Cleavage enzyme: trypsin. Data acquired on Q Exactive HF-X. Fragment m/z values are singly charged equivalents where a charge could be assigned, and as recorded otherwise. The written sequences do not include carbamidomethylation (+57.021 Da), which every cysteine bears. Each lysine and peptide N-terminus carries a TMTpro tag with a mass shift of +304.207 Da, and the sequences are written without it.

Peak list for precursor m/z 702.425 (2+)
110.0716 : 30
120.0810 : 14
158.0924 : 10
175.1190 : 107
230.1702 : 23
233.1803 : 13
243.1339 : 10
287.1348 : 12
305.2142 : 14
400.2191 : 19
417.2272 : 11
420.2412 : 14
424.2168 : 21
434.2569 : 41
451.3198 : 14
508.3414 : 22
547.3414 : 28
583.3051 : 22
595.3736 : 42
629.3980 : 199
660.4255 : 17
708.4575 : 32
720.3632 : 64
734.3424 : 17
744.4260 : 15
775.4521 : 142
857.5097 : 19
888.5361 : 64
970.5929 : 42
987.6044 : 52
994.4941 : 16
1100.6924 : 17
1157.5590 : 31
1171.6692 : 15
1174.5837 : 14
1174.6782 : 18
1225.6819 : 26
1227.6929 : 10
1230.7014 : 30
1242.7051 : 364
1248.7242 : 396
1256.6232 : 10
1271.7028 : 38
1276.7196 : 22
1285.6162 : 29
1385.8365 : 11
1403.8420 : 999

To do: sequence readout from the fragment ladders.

Charge 2+ and m/z 702.425 put the neutral mass of the precursor at 1402.835 Da.

y ions read from the C-terminal end; the starting point is water plus a proton (19.018):
y1 175.1190: +156.1012 = R
y 629.3980: +454.2790 = a stretch of undetermined residues
y 744.4260: +115.0280 = D
y 857.5097: +113.0837 = L/I
y 970.5929: +113.0832 = L/I
Delta mass, final y ion to intact peptide (MH+): 433.25 = E with the terminal +304.21

With a proton (1.007) as the starting point, the b ladder from the N-terminus reads:
b1 434.2569: +433.2496 = E with the terminal +304.21
b2 547.3414: +113.0845 = L/I
b3 660.4255: +113.0841 = L/I
b4 775.4521: +115.0266 = D
b5 888.5361: +113.0840 = L/I
b6 987.6044: +99.0683 = V
b7 1100.6924: +113.0880 = L/I
Difference between MH+ less water and the last b ion: 285.14 = a gap, perhaps E + R, or V + W

Given the precursor mass, the b ion at 1100.6924 and the y ion at 175.1190 break bonds that are 129.04 apart: E

The assignment is EIIDLVLER, and calculation gives its mass as 1402.836 Da. These steps cannot tell L from I.

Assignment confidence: 0.99
Peak identities: 158.09 is y1-NH3, 175.12 is y1, 287.13 is y2-NH3, 305.21 is tag ion, 400.22 is y3-NH3, 434.26 is b1, 547.34 is b2, 629.40 is y5, 660.43 is b3, 744.43 is y6, 775.45 is b4, 857.51 is y7, 888.54 is b5, 970.59 is y8, 987.60 is b6, 1100.69 is b7, 1403.84 is precursor